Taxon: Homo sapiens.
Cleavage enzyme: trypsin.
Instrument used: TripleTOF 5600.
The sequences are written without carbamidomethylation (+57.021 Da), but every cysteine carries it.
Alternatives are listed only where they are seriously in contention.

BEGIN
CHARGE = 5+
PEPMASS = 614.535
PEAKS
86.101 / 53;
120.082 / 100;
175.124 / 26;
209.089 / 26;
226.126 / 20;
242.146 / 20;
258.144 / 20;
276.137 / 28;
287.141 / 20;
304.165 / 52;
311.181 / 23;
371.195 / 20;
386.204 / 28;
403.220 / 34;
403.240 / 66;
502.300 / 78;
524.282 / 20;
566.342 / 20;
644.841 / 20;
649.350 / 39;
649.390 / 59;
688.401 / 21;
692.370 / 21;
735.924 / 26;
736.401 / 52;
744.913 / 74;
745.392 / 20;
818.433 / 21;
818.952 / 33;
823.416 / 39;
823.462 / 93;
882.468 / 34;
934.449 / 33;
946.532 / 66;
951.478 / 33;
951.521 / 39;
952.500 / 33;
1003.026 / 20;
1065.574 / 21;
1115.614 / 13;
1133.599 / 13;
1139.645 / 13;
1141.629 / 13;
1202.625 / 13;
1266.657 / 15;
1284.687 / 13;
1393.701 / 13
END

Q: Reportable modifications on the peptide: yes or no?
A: No, none.

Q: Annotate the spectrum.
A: 175.12 y1, 304.17 y2, 403.24 y3, 502.30 y4, 649.35 y5, 736.40 y6, 823.42 y7, 951.48 y8, 371.20 b3, 1141.63 b9, 644.84 b10++, 744.91 b12++, 818.43 b13++, 882.47 b14++, 946.53 b15++, 1003.03 b16++, 287.14 y2-NH3, 386.20 y3-NH3, 403.22 y7-H2O++, 934.45 y8-NH3, 524.28 y9-NH3++, 226.13 b2-NH3, 566.34 b5-NH3, 735.92 b12-H2O++, 242.15 internal QL, 276.14 internal FQ, 120.08 immonium F

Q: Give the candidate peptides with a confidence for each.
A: NKQVLWDRTFSLFQQLIQSSFVVER
Assignment confidence: 0.99

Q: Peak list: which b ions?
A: b3, b9, b10, b12, b13, b14, b15 and b16.